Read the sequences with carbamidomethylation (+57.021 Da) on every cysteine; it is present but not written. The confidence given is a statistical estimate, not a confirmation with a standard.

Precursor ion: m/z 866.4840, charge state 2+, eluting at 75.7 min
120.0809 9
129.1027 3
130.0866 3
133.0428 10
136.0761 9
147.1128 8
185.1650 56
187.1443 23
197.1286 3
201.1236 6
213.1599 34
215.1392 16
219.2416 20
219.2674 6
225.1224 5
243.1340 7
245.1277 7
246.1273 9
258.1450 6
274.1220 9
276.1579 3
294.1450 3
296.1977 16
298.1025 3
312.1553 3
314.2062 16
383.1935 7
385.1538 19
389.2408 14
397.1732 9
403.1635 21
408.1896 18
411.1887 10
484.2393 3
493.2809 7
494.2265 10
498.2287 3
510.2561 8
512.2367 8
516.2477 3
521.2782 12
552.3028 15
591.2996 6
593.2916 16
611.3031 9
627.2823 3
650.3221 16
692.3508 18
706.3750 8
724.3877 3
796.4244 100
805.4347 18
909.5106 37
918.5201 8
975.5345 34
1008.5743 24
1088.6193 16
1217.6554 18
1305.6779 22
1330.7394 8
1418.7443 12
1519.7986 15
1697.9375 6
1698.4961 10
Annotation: 147.1128 (y1); 276.1579 (y2); 389.2408 (y3); 552.3028 (y4); 796.4244 (y6); 909.5106 (y7); 1008.5743 (y8); 1305.6779 (y11); 1418.7443 (y12); 1519.7986 (y13); 213.1599 (b2); 314.2062 (b3); 724.3877 (b7); 129.1027 (y1-H2O); 130.0866 (y1-NH3); 258.1450 (y2-H2O); 296.1977 (b3-H2O); 706.3750 (b7-H2O); 805.4347 (b8-H2O); 918.5201 (b9-H2O); 185.1650 (a2); 187.1443 (int TL-CO); 197.1286 (int TL-H2O); 201.1236 (int VT); 215.1392 (int TL); 225.1224 (int LE-H2O); 243.1340 (int LE); 245.1277 (int PF); 294.1450 (int TLN(-17.03)-H2O); 298.1025 (int N(-17.03)AE); 312.1553 (int TLN(-17.03)); 383.1935 (int TLN(-17.03)A); 397.1732 (int N(-17.03)AEV); 408.1896 (int PFY); 411.1887 (int LN(-17.03)AE); 521.2782 (int IPFY); 650.3221 (int PFYLE); 120.0809 (imm F); 136.0761 (imm Y)
Sequence: LVTLN(-17.03)AEVIPFYLEK [fair, 70%]
Neutral mass: 1730.953 Da

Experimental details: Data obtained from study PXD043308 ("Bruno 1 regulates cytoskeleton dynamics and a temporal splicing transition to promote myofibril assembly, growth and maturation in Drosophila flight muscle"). Organism of origin: Drosophila melanogaster. Sample details: material: flight muscle. Digestion protease: trypsin. The peptide ions were fragmented by HCD; the mass spectrometer was Q Exactive HF.